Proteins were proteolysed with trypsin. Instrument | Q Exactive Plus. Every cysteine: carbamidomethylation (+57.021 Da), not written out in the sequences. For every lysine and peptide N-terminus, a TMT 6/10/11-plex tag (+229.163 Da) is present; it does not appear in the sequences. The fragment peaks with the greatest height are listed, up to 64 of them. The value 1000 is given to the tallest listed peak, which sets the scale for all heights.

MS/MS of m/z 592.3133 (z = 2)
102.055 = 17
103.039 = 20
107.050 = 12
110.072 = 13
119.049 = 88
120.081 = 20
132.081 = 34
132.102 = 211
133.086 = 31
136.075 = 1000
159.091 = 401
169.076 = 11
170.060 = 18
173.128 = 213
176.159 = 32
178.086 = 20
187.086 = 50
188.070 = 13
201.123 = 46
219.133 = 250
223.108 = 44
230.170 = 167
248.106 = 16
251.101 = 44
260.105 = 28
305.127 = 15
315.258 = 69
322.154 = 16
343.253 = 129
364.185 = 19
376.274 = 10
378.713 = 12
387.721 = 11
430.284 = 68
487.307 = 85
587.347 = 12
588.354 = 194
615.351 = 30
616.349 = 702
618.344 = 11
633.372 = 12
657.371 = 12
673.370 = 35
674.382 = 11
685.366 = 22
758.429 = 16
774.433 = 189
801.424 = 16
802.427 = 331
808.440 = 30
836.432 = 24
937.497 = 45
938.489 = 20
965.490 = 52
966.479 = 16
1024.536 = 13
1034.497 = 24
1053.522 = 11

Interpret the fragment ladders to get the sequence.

Precursor: m/z 592.3133; charge: 2+; neutral mass: 1182.612 Da.

b ladder (N-terminus first), start = proton (1.007):
b1 343.253: +342.246 = L/I with the terminal +229.16
b2 430.284: +87.031 = S
b3 487.307: +57.023 = G
b4 616.349: +129.042 = E
b5 802.427: +186.078 = W
b6 965.490: +163.063 = Y
Remainder from the last b ion to MH+ minus water: 200.12 = a gap consistent with L/I + S, or T + V

Combined: LSGEWY<gap 200.12>. These steps give only the mass of each gap. L = Leu or Ile.

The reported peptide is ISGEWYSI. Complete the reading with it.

SI weighs 200.116, for the gap of 200.12.
The whole peptide comes to 1182.612 Da, against 1182.612 measured.

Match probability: 0.99
Peak annotations:
102.06 E immonium
132.10 y(1)
136.08 Y immonium
159.09 W immonium
201.12 y(2)-H2O
219.13 y(2)
223.11 internal YS-CO
230.17 intact tag
251.10 internal YS
315.26 a(1)
343.25 b(1)
364.19 y(3)-H2O
430.28 b(2)
487.31 b(3)
588.35 a(4)
616.35 b(4)
774.43 a(5)
802.43 b(5)
937.50 a(6)
965.49 b(6)